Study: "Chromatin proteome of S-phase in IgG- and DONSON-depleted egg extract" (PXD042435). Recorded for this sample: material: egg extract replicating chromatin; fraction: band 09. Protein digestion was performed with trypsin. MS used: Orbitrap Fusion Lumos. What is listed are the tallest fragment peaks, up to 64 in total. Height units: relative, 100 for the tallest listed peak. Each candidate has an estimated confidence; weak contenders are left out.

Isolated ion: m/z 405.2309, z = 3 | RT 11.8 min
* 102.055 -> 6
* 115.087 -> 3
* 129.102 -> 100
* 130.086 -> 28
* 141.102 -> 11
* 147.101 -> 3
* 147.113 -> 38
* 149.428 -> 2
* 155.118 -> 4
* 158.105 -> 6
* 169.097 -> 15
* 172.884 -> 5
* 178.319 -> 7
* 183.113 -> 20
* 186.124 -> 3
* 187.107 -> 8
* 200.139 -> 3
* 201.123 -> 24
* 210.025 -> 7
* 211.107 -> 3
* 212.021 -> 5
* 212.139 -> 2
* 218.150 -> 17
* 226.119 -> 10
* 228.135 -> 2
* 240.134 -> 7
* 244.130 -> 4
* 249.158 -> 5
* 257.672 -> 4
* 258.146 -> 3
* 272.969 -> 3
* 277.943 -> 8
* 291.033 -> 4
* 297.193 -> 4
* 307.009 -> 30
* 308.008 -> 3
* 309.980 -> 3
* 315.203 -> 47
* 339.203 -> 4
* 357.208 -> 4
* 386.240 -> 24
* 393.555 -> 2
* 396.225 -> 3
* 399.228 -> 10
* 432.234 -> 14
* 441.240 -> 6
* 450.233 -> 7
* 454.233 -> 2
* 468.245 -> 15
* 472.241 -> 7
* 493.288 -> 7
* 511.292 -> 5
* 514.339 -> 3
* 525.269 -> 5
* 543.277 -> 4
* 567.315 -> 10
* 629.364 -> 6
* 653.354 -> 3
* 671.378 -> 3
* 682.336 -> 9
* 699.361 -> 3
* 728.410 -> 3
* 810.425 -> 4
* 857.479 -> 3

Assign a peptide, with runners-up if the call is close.
EVKEVDKAPAK
Reliability: near certain, 99%

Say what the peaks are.
102.06 a1 | 129.10 y1-H2O | 130.09 y1-NH3 | 141.10 int(AP-CO) | 147.11 y1 | 158.11 y3++ | 169.10 int(AP) | 200.14 y2-H2O | 201.12 a2 | 211.11 b2-H2O | 218.15 y2 | 240.13 int(APA) | 244.13 int(DK) | 249.16 y5-NH3++ | 257.67 y5++ | 258.15 int(KE) | 297.19 y3-H2O | 315.20 y3 | 339.20 b3-H2O | 357.21 b3 | 386.24 y4 | 399.23 parent-H2O+++ | 441.24 b8-H2O++ | 468.25 b4-H2O | 472.24 int(KEVD) | 493.29 y9++ | 514.34 y5 | 567.32 b5-H2O | 629.36 y6 | 682.34 b6-H2O | 810.43 b7-H2O | 857.48 y8

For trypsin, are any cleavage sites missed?
2 in total, after K3 and K7.

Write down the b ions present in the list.
b3.

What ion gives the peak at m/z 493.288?
It is y9++ at m/z 493.288: the last 9 residues (KEVDKAPAK), charge 2+.

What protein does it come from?
B4 protein (h1-8.S, Q5XHJ2), residues 220 to 230.